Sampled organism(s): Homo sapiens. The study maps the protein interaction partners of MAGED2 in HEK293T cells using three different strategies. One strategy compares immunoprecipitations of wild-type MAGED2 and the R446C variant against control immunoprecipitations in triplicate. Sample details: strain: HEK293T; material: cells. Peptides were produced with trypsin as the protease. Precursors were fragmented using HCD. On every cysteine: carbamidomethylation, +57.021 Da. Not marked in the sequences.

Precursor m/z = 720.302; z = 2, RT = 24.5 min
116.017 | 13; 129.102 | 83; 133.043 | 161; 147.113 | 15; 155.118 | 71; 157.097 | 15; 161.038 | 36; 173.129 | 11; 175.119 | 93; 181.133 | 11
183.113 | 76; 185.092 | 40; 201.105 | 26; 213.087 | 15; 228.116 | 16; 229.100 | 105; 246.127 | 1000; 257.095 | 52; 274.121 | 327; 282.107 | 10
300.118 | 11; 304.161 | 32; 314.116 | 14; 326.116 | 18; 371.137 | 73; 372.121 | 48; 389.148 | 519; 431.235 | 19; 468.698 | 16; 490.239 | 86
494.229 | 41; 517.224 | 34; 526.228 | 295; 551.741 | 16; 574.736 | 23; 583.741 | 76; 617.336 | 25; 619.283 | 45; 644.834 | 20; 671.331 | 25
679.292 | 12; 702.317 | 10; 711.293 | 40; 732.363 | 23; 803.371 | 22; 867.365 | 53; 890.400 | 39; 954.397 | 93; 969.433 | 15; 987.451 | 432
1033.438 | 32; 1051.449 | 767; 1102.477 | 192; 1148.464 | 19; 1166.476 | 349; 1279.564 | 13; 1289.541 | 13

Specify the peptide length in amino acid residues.
Its length is 11 residues.

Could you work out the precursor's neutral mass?
1438.589 Da, calculated as (m/z − 1.00728) × 2.

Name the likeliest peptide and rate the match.
  CLDPSM(ox)TEWER (confidence 99%)

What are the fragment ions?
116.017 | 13 unknown; 129.102 | 83 unknown; 133.043 | 161 a1; 147.113 | 15 unknown; 155.118 | 71 unknown; 157.097 | 15 int(PS-CO); 161.038 | 36 unknown; 173.129 | 11 unknown; 175.119 | 93 y1; 181.133 | 11 unknown
183.113 | 76 unknown; 185.092 | 40 int(PS); 201.105 | 26 unknown; 213.087 | 15 int(DP); 228.116 | 16 unknown; 229.100 | 105 unknown; 246.127 | 1000 a2; 257.095 | 52 unknown; 274.121 | 327 b2; 282.107 | 10 int(DPS-H2O)
300.118 | 11 int(DPS); 304.161 | 32 y2; 314.116 | 14 unknown; 326.116 | 18 unknown; 371.137 | 73 b3-H2O; 372.121 | 48 unknown; 389.148 | 519 b3; 431.235 | 19 unknown; 468.698 | 16 y7-H2O++; 490.239 | 86 y3
494.229 | 41 y8-CH4SO++; 517.224 | 34 y8-H2O++; 526.228 | 295 y8++; 551.741 | 16 y9-CH4SO++; 574.736 | 23 y9-H2O++; 583.741 | 76 y9++; 617.336 | 25 unknown; 619.283 | 45 y4; 644.834 | 20 unknown; 671.331 | 25 unknown
679.292 | 12 unknown; 702.317 | 10 y5-H2O; 711.293 | 40 p-H2O++; 732.363 | 23 unknown; 803.371 | 22 y6-CH4SO; 867.365 | 53 y6; 890.400 | 39 y7-CH4SO; 954.397 | 93 y7; 969.433 | 15 unknown; 987.451 | 432 y8-CH4SO
1033.438 | 32 y8-H2O; 1051.449 | 767 y8; 1102.477 | 192 y9-CH4SO; 1148.464 | 19 y9-H2O; 1166.476 | 349 y9; 1279.564 | 13 y10; 1289.541 | 13 unknown

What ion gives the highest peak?
m/z 246.127 corresponds to a2, i.e. the first 2 residues (CL), charge 1+, minus CO.